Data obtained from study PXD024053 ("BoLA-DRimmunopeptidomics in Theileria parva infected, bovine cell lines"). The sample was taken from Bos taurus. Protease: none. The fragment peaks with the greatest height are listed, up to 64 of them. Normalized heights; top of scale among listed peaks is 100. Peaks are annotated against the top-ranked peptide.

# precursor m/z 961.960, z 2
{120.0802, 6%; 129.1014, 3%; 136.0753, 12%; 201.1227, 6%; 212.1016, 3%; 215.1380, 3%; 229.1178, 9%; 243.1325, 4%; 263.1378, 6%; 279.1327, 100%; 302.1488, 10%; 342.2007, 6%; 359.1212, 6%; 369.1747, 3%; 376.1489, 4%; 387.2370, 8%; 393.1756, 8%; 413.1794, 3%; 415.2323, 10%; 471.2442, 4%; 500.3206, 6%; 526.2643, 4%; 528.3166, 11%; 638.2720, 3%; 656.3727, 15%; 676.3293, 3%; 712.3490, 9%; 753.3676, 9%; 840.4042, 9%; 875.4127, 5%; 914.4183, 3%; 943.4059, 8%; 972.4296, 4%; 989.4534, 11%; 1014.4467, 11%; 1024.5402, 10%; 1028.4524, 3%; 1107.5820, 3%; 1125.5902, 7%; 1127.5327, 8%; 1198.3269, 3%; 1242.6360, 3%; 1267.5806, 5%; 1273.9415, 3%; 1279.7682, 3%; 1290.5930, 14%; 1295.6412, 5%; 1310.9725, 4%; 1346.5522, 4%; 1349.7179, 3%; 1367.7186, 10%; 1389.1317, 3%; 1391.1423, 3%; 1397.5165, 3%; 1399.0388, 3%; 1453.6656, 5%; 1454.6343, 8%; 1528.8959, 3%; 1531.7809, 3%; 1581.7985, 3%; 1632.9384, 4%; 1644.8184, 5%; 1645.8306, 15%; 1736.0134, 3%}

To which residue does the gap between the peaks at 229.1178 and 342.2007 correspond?
Subtraction gives 113.0829, which matches the residue mass of leucine or isoleucine (L/I) (113.0841).

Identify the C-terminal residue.
It is phenylalanine (F).

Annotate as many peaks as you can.
263.1378 -> y2+ +PF | 753.3676 -> y7+ | 840.4042 -> y8+ +S | 943.4059 -> y9+ +C | 1014.4467 -> y10+ +A | 1127.5327 -> y11+ +L | 1290.5930 -> y12+ +Y | 1453.6656 -> y13+ +Y | 229.1178 -> b2+ +DI | 342.2007 -> b3+ +L | 1267.5806 -> b11+ | 201.1227 -> a2+ | 120.0802 -> immonium F | 136.0753 -> immonium Y

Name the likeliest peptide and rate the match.
DILQYYLACSPHAANPF
Estimated probability: 0.99
Alternatives: none close
Probable second peptide in the scan: GPFLIQPDGVTLEYNPY [z=2] - 279.1327 -> y2+ | 302.1488 -> b3+ | 393.1756 -> y3+ | 415.2323 -> b4+ | 528.3166 -> b5+ | 656.3727 -> b6+ | 1024.5402 -> b10+ | 1125.5902 -> b11+ | 1367.7186 -> b13+ | 1644.8184 -> b15+